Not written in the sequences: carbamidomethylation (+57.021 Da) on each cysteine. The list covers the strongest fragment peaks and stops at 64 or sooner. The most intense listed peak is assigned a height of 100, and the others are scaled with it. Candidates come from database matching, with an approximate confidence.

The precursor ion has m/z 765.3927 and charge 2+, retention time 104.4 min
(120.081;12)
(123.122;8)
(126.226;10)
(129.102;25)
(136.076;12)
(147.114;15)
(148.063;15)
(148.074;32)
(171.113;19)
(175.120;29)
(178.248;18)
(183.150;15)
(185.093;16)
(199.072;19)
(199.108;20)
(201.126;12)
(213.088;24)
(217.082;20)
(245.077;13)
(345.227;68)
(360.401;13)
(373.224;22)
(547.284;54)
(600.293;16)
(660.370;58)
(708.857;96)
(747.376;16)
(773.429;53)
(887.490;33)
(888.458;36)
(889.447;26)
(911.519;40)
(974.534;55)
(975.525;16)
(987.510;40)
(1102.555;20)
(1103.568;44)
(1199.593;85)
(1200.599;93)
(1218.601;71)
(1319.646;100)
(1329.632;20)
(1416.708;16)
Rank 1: LPTDESNIISDGIR
Probability correct: 0.99
Modified residues: none; Formula: C64H108N18O25; Calculated mass: 1528.7733 Da; Matched intensity: 59%; Cleavages seen: 10 of 13; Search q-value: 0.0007; Protein match: VWFA domain-containing protein (vwa-8, Q19346); Species: Caenorhabditis elegans
Annotated peaks:
- y1 +R, 175.120
- y3 +GI, 345.227
- y5 +SD, 547.284
- y6 +I, 660.370
- y8 +NI, 887.490
- y9 +S, 974.534
- y10 +E, 1103.568
- y11 +D, 1218.601
- y12 +T, 1319.646
- y13 +P, 1416.708
- y13^2+, 708.857
- y11-H2O, 1200.599
- a2, 183.150
- internal GI, 171.113
- internal TD-H2O, 199.072
- internal PT, 199.108
- internal IS, 201.126
- internal TD, 217.082
- internal DE, 245.077

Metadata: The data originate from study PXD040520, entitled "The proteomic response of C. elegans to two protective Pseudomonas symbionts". The biological source of the sample is Caenorhabditis elegans. The sample: material: whole body; genotype: wild type; treatment: Escherichia coli OP50 (control); time: 12 h post L4 (young adult); medium: peptone-free medium plates. For digestion, trypsin was used. Instrument used: Orbitrap Fusion Lumos. Fragmentation used: HCD.